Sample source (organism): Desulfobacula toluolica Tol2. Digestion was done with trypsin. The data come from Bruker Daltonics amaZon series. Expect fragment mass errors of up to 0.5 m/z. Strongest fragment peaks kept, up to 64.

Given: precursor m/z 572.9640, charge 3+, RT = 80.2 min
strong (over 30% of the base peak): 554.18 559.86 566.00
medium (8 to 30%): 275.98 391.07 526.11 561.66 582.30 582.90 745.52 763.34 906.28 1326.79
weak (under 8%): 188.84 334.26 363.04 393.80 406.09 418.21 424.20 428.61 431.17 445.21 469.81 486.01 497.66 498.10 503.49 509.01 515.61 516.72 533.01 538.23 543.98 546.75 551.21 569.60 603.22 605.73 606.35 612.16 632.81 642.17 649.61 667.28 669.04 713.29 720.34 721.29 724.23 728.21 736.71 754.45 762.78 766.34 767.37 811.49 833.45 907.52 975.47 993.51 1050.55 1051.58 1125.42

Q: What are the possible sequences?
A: IIAHPVFQSGIYDTR (almost certain, 99%)

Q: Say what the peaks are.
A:
y2	275.98
y3	391.07
y7(2+)	406.09
b10-H2O(2+)	516.72
b10(2+)	526.11
y9(2+)	543.98
y4	554.18
b11(2+)	582.30
y11-H2O(2+)	632.81
y5	667.28
b13(2+)	721.29
y6	724.23
y13(2+)	745.52
b14-H2O(2+)	762.78
y7	811.49
b8	906.28
b9-H2O	975.47
b9	993.51
b12	1326.79

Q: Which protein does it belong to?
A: pyruvate carboxylase (pyc, K0NHL7), residues 436 to 450.

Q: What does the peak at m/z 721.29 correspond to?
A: The signal at m/z 721.29 corresponds to b13(2+), namely the first 13 residues (IIAHPVFQSGIYD), charge 2+.

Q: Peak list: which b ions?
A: b8, b9, b10, b11, b12 and b13.